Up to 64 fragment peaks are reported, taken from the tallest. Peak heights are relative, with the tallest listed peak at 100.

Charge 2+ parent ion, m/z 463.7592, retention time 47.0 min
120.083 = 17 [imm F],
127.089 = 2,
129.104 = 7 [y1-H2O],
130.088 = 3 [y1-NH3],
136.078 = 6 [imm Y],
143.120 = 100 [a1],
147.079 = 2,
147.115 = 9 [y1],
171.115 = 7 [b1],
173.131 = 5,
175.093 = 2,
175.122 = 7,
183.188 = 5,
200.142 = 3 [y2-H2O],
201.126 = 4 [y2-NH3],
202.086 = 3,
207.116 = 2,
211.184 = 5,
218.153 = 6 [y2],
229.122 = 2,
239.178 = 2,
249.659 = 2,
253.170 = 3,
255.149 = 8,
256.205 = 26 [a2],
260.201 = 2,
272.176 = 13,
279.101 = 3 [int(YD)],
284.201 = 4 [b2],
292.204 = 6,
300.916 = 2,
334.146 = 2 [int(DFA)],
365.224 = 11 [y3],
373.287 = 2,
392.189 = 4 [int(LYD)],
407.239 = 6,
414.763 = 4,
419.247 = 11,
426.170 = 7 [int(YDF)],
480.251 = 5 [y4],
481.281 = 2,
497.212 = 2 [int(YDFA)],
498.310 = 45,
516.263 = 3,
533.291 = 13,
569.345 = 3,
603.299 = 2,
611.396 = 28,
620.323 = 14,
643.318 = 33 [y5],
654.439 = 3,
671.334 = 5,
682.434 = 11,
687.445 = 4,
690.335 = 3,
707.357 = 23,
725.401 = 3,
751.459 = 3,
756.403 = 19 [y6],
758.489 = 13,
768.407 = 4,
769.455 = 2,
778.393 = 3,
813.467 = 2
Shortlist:
* (cam)-ILYDFAK 90%
Formula: C45H67N9O12
Monoisotopic mass: 925.4909 Da
Cleavages seen: 6 of 6
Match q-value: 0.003

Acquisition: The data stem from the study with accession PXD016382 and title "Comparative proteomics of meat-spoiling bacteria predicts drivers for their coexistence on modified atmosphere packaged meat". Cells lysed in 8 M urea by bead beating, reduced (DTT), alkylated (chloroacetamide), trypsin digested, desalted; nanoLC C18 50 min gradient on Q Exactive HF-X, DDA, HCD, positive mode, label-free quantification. Conditions of this sample: material: bacterial cells; medium: meat simulation medium; time: exponential growth phase. Enzymatic digestion was performed using trypsin. The fragmentation method was HCD, and the measurements were made on Q Exactive HF-X.